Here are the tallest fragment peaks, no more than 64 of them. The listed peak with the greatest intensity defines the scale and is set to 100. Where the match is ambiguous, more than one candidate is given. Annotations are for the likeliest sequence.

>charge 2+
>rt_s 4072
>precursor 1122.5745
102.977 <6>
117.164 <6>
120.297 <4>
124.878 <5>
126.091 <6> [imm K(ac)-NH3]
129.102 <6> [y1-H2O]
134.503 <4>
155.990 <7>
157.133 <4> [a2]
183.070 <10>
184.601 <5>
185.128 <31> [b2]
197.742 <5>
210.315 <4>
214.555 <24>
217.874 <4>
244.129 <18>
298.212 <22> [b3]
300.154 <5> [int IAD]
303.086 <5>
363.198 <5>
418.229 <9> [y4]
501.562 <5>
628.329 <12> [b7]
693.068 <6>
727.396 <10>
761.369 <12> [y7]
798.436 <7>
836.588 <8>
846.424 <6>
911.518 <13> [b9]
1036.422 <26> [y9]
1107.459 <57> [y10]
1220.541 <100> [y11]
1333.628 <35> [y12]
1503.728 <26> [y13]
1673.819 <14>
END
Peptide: ALIADSGLK(ac)ILAC(cam)DDLDEAAK
Probability: 99%
PTMs: acetylation on K9 and carbamidomethylation on C13; Chemical formula: C96H162N24O35S; Calculated mass: 2243.1355 Da; Explained intensity: 69%; Bond coverage: 10 of 20; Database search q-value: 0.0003; Species: Mus musculus; Observed mass: 2243.134 Da

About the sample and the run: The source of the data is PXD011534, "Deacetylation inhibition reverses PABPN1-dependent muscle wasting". The biological source of the sample is Mus musculus. Sample conditions: genotype: PABPN1 knockdown (shRNA); extract: acetyl-lysine peptide enrichment. Enzyme: trypsin. Acquired on Q Exactive.